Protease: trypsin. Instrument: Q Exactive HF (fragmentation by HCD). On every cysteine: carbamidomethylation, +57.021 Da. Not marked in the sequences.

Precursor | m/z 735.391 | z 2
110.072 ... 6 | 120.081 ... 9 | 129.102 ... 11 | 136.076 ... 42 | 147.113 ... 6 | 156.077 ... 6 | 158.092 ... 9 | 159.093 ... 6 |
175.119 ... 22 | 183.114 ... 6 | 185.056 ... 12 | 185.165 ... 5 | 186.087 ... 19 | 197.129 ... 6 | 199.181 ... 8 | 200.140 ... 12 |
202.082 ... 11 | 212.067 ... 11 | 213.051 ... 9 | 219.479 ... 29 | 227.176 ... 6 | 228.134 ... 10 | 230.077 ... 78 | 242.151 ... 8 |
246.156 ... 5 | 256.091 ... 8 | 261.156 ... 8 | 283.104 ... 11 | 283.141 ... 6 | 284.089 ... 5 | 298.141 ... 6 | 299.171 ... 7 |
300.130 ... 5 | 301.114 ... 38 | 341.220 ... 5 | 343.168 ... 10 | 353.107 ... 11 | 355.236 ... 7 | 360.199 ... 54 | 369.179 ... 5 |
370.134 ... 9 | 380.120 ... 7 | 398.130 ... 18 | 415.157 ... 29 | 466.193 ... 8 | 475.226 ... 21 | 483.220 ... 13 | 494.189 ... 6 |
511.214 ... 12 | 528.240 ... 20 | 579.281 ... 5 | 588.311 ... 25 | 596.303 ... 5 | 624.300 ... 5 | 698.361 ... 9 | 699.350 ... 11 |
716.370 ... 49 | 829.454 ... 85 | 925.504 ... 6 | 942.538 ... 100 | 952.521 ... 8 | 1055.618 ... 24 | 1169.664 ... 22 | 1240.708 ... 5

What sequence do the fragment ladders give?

Precursor m/z 735.391 at 2+ works out to 1468.767 Da neutral mass.

The y ladder begins at 19.018 (water plus a proton) and is read from the C-terminus:
y1 175.119: +156.101 = R
y2 246.156: +71.037 = A
y3 360.199: +114.043 = N
y4 475.226: +115.027 = D
y5 588.311: +113.085 = L/I
y6 716.370: +128.059 = Q
y7 829.454: +113.084 = L/I
y8 942.538: +113.084 = L/I
y9 1055.618: +113.080 = L/I
y10 1169.664: +114.046 = N
y11 1240.708: +71.044 = A
MH+ - last y ion: 229.07 = a gap that fits D + N (order open)

The b ladder begins at 1.007 (a proton) and is read from the N-terminus:
b2 230.077: +229.070 = a gap that fits D + N (order open)
b3 301.114: +71.037 = A
b4 415.157: +114.043 = N
b5 528.240: +113.083 = L/I

These singly charged ions give only part of the sequence: [229.070]ANLLLQLDNAR. L stands for leucine or isoleucine, which have the same mass.

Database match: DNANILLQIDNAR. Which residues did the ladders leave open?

229.070: DN, 229.070 by calculation
Peptide mass: 1468.763 Da (calculated).

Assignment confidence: 0.99
Annotated peaks:
  158.092 y1-NH3
  175.119 y1
  186.087 internal NA
  199.181 internal IL-CO
  200.140 internal NI-CO
  202.082 a2
  212.067 b2-H2O
  213.051 b2-NH3
  227.176 internal IL
  228.134 internal NI
  230.077 b2
  242.151 internal LQ
  246.156 y2
  283.104 b3-H2O
  284.089 b3-NH3
  299.171 internal ANI
  300.130 internal NAN
  301.114 b3
  341.220 internal NIL
  355.236 internal LLQ
  360.199 y3
  398.130 b4-NH3
  415.157 b4
  475.226 y4
  511.214 b5-NH3
  528.240 b5
  588.311 y5
  624.300 b6-NH3
  698.361 y6-H2O
  716.370 y6
  829.454 y7
  925.504 y8-NH3
  942.538 y8
  1055.618 y9
  1169.664 y10
  1240.708 y11